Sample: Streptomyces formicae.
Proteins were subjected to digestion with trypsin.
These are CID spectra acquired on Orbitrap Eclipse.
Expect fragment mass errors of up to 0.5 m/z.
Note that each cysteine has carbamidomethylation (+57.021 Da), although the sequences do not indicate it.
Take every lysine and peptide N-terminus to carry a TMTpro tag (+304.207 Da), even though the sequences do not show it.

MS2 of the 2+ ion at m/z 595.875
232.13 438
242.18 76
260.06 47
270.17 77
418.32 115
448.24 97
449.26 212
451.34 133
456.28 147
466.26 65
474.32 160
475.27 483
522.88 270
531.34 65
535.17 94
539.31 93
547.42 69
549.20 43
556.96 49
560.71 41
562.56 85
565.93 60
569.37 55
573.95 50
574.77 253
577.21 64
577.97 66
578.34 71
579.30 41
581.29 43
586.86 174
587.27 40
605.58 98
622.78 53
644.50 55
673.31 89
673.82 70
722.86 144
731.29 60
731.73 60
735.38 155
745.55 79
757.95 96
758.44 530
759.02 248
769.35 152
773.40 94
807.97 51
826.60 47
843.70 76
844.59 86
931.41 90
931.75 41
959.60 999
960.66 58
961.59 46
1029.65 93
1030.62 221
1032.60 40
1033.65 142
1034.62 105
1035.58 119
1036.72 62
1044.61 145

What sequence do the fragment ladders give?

Neutral precursor mass: 1189.735 Da, from m/z 595.875 at charge 2+.

The y series goes from the C-terminus, and its starting value is water plus a proton (19.018):
y2 232.13: +213.11 = a gap that fits G + R, or N + V (order open)
y(n) 547.42: +315.29 = a gap that fits E + W (order open)
y(n) 773.40: +225.98 = a gap that fits E + P, or L/I + L/I (order open)
From the final y ion to the full peptide (MH+): 417.34 = L/I with the terminal +304.21

Start at 1.007 (a proton) and follow the b series from the N-terminus:
b1 418.32: +417.31 = L/I with the terminal +304.21
b2 531.34: +113.02 = L/I
b3 644.50: +113.16 = L/I
b4 745.55: +101.05 = T
b5 844.59: +99.04 = V
b6 959.60: +115.01 = D
How far from the last b ion to MH+ minus water? 213.13 = a gap that fits G + R, or N + V (order open)

The steps fix LLLTVD(213.11 Da), where a mass stands for residues that they leave open. L stands for leucine or isoleucine, which have the same mass.

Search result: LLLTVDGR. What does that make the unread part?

GR accounts for the 213.11 gap (calc. 213.123).
The peptide's calculated mass is 1189.736 Da.

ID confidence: 0.99
Peak assignments: 232.13 is y2, 418.32 is b1, 531.34 is b2, 547.42 is y5, 586.86 is parent-18^2+, 644.50 is b3, 745.55 is b4, 773.40 is y7, 826.60 is b5-18, 844.59 is b5, 959.60 is b6, 960.66 is b6 isotope